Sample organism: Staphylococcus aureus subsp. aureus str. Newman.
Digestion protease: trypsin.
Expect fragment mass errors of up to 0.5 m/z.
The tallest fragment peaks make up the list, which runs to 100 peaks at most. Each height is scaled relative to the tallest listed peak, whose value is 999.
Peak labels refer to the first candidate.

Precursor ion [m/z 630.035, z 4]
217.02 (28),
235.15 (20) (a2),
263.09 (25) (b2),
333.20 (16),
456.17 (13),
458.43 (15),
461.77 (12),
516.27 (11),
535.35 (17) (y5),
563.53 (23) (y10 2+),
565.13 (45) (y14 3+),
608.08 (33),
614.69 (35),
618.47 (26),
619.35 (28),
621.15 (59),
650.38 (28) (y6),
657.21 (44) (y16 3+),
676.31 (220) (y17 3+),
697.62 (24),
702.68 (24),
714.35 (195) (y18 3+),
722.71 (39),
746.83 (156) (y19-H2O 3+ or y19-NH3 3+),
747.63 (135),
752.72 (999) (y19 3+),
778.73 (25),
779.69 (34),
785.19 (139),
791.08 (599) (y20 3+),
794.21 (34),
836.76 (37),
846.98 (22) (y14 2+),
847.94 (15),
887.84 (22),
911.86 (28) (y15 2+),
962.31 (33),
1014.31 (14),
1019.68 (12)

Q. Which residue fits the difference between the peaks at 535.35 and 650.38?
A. Observed 115.03, residue mass 115.03, matched to aspartate (D).

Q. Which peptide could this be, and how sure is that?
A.
1) FDDNGFEFYKESLFKDSDGTR (prob. 0.99)

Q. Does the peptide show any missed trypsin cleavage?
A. n = 2; after K10 and K15.

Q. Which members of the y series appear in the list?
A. y5, y6, y10, y14, y15, y16, y17, y18, y19 and y20.

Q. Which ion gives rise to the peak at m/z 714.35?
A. The ion y18 3+ gives the peak at m/z 714.35; it corresponds to the last 18 residues (NGFEFYKESLFKDSDGTR), charge 3+.